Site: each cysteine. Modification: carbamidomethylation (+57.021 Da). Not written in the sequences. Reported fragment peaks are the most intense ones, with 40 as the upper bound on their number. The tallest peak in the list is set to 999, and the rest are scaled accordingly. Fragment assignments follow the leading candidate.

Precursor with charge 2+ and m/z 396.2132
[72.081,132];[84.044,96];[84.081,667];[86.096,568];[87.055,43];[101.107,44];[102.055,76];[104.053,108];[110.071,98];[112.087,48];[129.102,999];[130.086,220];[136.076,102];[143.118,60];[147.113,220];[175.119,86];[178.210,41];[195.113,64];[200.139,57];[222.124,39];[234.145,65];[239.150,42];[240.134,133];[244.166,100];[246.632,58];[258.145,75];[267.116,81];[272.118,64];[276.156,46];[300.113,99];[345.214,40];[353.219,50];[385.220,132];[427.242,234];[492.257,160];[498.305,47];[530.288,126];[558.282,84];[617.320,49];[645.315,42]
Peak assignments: no ion series assigned
Peptide call: unassigned

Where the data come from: This sample is of Borreliella burgdorferi origin.